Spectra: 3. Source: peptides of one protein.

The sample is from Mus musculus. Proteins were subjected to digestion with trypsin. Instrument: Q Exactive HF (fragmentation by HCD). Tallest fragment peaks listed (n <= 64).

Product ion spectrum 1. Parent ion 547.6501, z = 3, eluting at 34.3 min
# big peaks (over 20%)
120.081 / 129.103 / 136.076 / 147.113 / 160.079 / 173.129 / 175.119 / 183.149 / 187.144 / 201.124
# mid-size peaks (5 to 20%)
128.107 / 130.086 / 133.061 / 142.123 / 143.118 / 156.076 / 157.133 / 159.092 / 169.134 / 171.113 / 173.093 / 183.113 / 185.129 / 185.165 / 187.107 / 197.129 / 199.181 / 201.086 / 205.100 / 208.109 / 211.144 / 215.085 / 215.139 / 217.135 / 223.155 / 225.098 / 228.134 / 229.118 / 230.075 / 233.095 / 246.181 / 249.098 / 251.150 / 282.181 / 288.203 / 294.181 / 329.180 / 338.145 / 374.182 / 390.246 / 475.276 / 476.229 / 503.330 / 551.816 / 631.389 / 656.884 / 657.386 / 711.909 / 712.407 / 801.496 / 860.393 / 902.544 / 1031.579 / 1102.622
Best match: TVQPLAETGLQLSKR
Estimated confidence: almost certain
Alternatives: -
Peaks accounted for: 173.129 = a2, 175.119 = y1, 183.113 = b2-H2O, 201.124 = b2, 282.181 = internal PLA, 329.180 = b3, 390.246 = y3, 503.330 = y4, 551.816 = y10^2, 631.389 = y5, 656.884 = y12^2, 657.386 = y12^2 iso1, 711.909 = y13-H2O^2, 712.407 = y13-H2O^2 iso1, 801.496 = y7, 902.544 = y8, 1031.579 = y9, 1102.622 = y10

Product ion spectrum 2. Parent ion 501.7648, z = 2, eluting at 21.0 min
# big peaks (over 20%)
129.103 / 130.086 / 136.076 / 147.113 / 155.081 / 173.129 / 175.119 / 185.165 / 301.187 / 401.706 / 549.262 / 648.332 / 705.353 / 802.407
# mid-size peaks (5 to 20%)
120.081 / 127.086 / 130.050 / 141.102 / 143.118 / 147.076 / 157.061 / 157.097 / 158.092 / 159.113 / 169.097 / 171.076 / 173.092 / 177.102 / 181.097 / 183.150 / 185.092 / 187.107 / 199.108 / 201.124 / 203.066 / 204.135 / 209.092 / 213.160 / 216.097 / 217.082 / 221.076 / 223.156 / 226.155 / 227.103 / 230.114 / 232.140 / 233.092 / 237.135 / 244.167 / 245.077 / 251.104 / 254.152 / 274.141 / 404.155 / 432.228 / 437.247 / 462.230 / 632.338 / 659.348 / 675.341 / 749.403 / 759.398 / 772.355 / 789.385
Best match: SIPGVSSAER
Estimated confidence: almost certain
Alternatives: -
Peaks accounted for: 158.092 = y1-NH3, 173.129 = a2, 175.119 = y1, 201.124 = b2, 254.152 = internal PGV, 274.141 = internal VSS, 401.706 = y8^2, 462.230 = y4, 549.262 = y5, 648.332 = y6, 705.353 = y7, 802.407 = y8

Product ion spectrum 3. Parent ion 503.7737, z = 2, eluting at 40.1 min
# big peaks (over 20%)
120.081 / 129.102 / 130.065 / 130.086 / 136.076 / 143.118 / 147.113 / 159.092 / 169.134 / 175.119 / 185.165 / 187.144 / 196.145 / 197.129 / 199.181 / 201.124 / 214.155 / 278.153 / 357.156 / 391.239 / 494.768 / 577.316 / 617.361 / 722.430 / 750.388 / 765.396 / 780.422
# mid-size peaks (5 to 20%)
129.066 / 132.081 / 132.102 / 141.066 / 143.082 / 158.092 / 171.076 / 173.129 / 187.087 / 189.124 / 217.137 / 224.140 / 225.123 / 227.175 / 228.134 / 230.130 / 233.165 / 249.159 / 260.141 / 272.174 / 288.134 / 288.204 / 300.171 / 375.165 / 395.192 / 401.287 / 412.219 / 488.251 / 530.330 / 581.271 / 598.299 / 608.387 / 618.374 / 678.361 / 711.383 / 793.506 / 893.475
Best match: QLSTWLMK
Estimated confidence: almost certain
Alternatives: -
Peaks accounted for: 129.102 = y1-H2O, 130.086 = y1-NH3, 147.113 = y1, 159.092 = imm W, 214.155 = a2, 224.140 = b2-H2O, 225.123 = b2-NH3, 260.141 = y2-H2O, 278.153 = y2, 357.156 = internal STW-H2O, 375.165 = internal STW, 391.239 = y3, 412.219 = b4-H2O, 488.251 = internal LSTW, 494.768 = p-H2O^2, 577.316 = y4, 598.299 = b5-H2O, 678.361 = y5, 711.383 = b6-H2O, 765.396 = y6

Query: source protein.
Acyl-CoA dehydrogenase family member 11 (Acad11, Q80XL6).

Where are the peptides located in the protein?
SIPGVSSAER (131-140), QLSTWLMK (198-205), TVQPLAETGLQLSKR (342-356).

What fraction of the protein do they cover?
Of the 779 residues in the protein, the peptides cover 33, or 4%.